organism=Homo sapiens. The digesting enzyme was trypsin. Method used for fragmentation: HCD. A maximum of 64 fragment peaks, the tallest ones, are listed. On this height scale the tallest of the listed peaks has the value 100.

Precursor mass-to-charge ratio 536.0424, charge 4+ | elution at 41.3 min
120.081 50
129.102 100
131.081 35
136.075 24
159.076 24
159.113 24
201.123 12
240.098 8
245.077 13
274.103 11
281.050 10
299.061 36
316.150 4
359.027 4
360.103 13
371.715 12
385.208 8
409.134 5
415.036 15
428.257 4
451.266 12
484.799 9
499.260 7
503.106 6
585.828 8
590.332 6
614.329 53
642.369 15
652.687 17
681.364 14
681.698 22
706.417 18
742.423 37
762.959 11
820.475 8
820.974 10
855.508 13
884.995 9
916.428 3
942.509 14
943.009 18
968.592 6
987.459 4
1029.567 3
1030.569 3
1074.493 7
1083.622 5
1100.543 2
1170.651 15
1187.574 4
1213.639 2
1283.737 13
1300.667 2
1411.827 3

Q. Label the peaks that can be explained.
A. 131.081 is internal SA-CO, 136.075 is imm(Y), 159.076 is internal SA, 159.113 is a(2), 201.123 is internal LS, 245.077 is internal DE, 274.103 is internal SAD, 316.150 is internal LSD, 360.103 is internal DED, 371.715 is y(5)^2+, 428.257 is y(6)^2+, 451.266 is y(3), 484.799 is y(7)^2+, 585.828 is y(9)^2+, 590.332 is y(14)^3+, 614.329 is y(4), 642.369 is y(10)^2+, 681.364 is y(17)^3+, 681.698 is y(17)^3+ isotope, 706.417 is y(11)^2+, 742.423 is y(5), 762.959 is y(12)^2+, 820.475 is y(13)^2+, 820.974 is y(13)^2+ isotope, 855.508 is y(6), 884.995 is y(14)^2+, 942.509 is y(15)^2+, 943.009 is y(15)^2+ isotope, 968.592 is y(7), 1083.622 is y(8), 1170.651 is y(9), 1283.737 is y(10), 1411.827 is y(11)

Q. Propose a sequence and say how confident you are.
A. {"VSADEDLKLSDLLKYYLR": 0.99}